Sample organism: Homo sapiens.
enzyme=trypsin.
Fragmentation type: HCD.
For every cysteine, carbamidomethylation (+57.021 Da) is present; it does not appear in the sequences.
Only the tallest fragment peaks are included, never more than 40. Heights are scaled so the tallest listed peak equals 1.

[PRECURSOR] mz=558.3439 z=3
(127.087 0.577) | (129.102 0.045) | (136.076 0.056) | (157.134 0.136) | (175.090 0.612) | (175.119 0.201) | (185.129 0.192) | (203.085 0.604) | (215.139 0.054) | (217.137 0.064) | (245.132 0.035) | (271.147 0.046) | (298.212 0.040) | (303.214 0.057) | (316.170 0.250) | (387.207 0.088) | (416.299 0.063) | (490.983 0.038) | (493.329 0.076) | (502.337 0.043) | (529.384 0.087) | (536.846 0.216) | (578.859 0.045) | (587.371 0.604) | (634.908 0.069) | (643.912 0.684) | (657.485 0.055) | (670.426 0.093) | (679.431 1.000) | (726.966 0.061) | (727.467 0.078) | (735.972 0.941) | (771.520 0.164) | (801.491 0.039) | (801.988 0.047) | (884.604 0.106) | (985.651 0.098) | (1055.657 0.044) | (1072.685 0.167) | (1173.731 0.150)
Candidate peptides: {"AMLALTSTLNKLIKR": "firm"}
Formula: C74H137N21O20S | Calculated mass: 1672.0069 Da | Precursor error: +1.7 ppm | Source protein: Protein OS-9 (OS9, Q13438) | Observed mass: 1672.010 Da | Order taken from the database: none
Peak identities: y1 = 175.119 | y2 = 303.214 | y3 = 416.299 | y4 = 529.384 | y5 = 657.485 | y6 = 771.520 | y7 = 884.604 | y8 = 985.651 | y8 2+ = 493.329 | y9 = 1072.685 | y9 2+ = 536.846 | y10 = 1173.731 | y10 2+ = 587.371 | y11 2+ = 643.912 | y12 2+ = 679.431 | y13 2+ = 735.972 | y13 3+ = 490.983 | y14 2+ = 801.491 | b2 = 203.085 | b3 = 316.170 | b4 = 387.207 | y9-NH3 = 1055.657 | y10-NH3 2+ = 578.859 | y11-H2O 2+ = 634.908 | y12-H2O 2+ = 670.426 | y13-H2O 2+ = 726.966 | a2 = 175.090 | internal LA-CO = 157.134 | internal LA = 185.129 | internal LT = 215.139 | internal ML-CO = 217.137 | internal ML = 245.132 | internal LAL = 298.212 | y13-H2O 2+ M+1 = 727.467 | y14 2+ M+1 = 801.988